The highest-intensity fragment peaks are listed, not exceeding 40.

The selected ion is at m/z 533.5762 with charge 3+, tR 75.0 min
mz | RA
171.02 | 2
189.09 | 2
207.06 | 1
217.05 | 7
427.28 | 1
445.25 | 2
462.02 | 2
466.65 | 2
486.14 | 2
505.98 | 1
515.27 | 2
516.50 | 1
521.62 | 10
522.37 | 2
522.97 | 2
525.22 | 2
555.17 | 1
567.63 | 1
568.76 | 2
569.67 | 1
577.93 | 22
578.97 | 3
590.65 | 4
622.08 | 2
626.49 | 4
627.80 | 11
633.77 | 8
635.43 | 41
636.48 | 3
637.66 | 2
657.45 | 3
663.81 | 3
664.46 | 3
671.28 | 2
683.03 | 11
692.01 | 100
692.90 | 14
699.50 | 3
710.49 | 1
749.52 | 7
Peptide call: TDIDGSYHTEWFK
Assignment confidence: 99%
Theoretical neutral mass: 1597.7049 Da
Mass error: +1.2 ppm
Backbone bonds with an ion: 4 of 12
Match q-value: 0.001
Taxon: Pisum sativum
Residues whose order the peaks leave open: G5-K13
Annotation: 217.05 -> b2, 568.76 -> y9-H2O++, 577.93 -> y9++, 635.43 -> y10++, 683.03 -> y11-H2O++, 692.01 -> y11++, 749.52 -> y12++

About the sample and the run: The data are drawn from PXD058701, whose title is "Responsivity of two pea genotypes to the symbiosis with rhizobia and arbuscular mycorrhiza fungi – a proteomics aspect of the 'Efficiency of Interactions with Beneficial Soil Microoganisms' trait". Derived from Lathyrus oleraceus. Sample details: strain: k-3358 (low responsive); material: root; treatment: non-inoculated control; time: 4 weeks growth; medium: non-sterile soil. The protease here was trypsin. Which instrument and fragmentation? LTQ Orbitrap and CID. Low-resolution MS/MS; allow 0.5 m/z on fragment masses.